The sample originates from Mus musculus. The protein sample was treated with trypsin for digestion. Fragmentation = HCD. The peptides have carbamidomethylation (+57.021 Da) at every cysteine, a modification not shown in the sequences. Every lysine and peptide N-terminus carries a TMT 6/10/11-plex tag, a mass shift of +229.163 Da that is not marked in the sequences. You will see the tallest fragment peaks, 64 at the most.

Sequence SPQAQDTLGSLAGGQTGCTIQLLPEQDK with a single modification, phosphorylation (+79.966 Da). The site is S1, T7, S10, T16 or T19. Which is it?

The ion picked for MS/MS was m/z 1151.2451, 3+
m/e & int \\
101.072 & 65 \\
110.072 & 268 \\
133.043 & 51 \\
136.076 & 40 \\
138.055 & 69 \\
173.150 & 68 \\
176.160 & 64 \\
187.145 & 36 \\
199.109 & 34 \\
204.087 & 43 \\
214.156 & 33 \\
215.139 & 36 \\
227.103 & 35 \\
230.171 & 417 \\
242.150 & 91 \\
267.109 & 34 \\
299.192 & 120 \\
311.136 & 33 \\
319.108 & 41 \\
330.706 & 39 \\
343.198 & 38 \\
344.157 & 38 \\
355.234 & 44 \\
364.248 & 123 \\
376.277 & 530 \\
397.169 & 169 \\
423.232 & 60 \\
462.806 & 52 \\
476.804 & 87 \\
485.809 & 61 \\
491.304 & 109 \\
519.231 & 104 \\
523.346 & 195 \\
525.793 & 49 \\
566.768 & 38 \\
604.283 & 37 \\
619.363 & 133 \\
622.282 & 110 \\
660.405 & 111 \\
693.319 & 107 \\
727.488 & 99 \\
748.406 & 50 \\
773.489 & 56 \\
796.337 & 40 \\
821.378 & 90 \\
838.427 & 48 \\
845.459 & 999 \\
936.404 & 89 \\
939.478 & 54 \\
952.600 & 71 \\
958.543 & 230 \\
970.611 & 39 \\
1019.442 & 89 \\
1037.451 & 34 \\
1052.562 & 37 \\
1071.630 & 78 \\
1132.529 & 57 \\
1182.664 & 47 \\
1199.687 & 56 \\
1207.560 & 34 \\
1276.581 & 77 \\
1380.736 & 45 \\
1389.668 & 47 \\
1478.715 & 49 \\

The signal assigned to b1 at 397.169, b3 at 622.282 and b4 at 693.319 is compatible with S1 and not with T7. b1 at 397.169, b3 at 622.282 and b4 at 693.319 will fit S1 but will not fit S10. Compatible with b1 at 397.169, b3 at 622.282 and b4 at 693.319: S1. Not compatible: T16. The residue carrying it is S1: S[+79.9663]PQAQDTLGSLAGGQTGCTIQLLPEQDK.

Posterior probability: 99%
Ion assignments: 101.07 [Q immonium]; 133.04 [C(cam) immonium]; 187.15 [TL-CO internal]; 199.11 [PE-CO internal]; 214.16 [IQ-CO internal]; 215.14 [TL internal]; 227.10 [PE internal]; 230.17 [tag ion]; 242.15 [IQ internal]; 319.11 [TGC internal]; 343.20 [TIQ internal]; 344.16 [GGQT internal]; 355.23 [IQL internal]; 376.28 [y1]; 397.17 [b1]; 423.23 [y5(2+)]; 491.30 [y2]; 619.36 [y3]; 622.28 [b3]; 693.32 [b4]; 748.41 [y4]; 821.38 [b5]; 838.43 [b6-H3PO4]; 845.46 [y5]; 936.40 [b6]; 939.48 [b7-H3PO4]; 958.54 [y6]; 1019.44 [b7-H2O]; 1037.45 [b7]; 1052.56 [b8-H3PO4]; 1071.63 [y7]; 1132.53 [b8-H2O]; 1182.66 [y8-NH3]; 1199.69 [y8]; 1207.56 [b9]; 1276.58 [b10-H2O]; 1380.74 [b12-H3PO4]; 1389.67 [b11-H2O]; 1478.72 [b12]